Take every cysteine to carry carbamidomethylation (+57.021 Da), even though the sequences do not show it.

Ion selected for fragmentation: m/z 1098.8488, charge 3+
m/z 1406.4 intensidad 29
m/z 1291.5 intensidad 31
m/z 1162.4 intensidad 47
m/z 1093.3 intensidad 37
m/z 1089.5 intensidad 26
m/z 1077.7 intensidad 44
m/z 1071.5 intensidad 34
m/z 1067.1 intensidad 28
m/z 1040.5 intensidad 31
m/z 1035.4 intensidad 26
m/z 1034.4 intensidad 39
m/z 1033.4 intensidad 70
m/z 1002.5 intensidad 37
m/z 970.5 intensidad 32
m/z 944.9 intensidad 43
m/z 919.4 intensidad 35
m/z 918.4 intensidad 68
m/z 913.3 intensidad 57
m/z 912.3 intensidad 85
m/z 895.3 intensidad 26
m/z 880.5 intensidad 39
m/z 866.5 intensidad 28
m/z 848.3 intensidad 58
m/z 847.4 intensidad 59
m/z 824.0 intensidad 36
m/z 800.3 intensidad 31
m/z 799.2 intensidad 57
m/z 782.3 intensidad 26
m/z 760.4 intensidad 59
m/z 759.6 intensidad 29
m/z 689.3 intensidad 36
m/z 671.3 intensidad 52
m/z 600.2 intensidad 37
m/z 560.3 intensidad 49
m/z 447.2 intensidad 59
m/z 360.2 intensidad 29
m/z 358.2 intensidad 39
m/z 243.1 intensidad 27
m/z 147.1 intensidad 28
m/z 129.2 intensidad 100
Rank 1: KNDLEAQLKEM[Oxidation]SDQLEDEEDASAELSNVK
Conf.: very high, 99%
Mods: oxidation on M11
Monoisotopic mass: 3293.5093 Da
Intensity explained: 76%
Bond coverage: 21 of 28
Order taken from the database: K1-N2, L4-E5, E10-Q14, N27-V28
Peak annotations:
m/z 1406.4 intensidad 29 <y13+>
m/z 1291.5 intensidad 31 <y12+>
m/z 1162.4 intensidad 47 <y11+>
m/z 1093.3 intensidad 37 <unassigned>
m/z 1089.5 intensidad 26 <unassigned>
m/z 1077.7 intensidad 44 <unassigned>
m/z 1071.5 intensidad 34 <unassigned>
m/z 1067.1 intensidad 28 <b18++>
m/z 1040.5 intensidad 31 <b9+>
m/z 1035.4 intensidad 26 <unassigned>
m/z 1034.4 intensidad 39 <y10+ isotope>
m/z 1033.4 intensidad 70 <y10+>
m/z 1002.5 intensidad 37 <b17++>
m/z 970.5 intensidad 32 <unassigned>
m/z 944.9 intensidad 43 <b16++>
m/z 919.4 intensidad 35 <y9+ isotope>
m/z 918.4 intensidad 68 <y9+>
m/z 913.3 intensidad 57 <b8+ isotope>
m/z 912.3 intensidad 85 <b8+>
m/z 895.3 intensidad 26 <b8-NH3+>
m/z 880.5 intensidad 39 <b15++>
m/z 866.5 intensidad 28 <unassigned>
m/z 848.3 intensidad 58 <unassigned>
m/z 847.4 intensidad 59 <y8+>
m/z 824.0 intensidad 36 <b14++>
m/z 800.3 intensidad 31 <b7+ isotope>
m/z 799.2 intensidad 57 <b7+>
m/z 782.3 intensidad 26 <b7-NH3+>
m/z 760.4 intensidad 59 <y7+>
m/z 759.6 intensidad 29 <unassigned>
m/z 689.3 intensidad 36 <y6+>
m/z 671.3 intensidad 52 <b6+>
m/z 600.2 intensidad 37 <b5+>
m/z 560.3 intensidad 49 <y5+>
m/z 447.2 intensidad 59 <y4+>
m/z 360.2 intensidad 29 <y3+>
m/z 358.2 intensidad 39 <b3+>
m/z 243.1 intensidad 27 <b2+>
m/z 147.1 intensidad 28 <y1+>
m/z 129.2 intensidad 100 <unassigned>

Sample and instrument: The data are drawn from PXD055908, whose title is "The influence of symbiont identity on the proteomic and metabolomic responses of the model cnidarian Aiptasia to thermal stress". The sample material stems from Exaiptasia diaphana. Sample conditions: material: host tissue fraction (symbionts removed). Proteolysis was carried out with trypsin. Which instrument and fragmentation? Orbitrap Fusion Lumos and HCD. Fragment masses are of low resolution, good to about 0.5 m/z.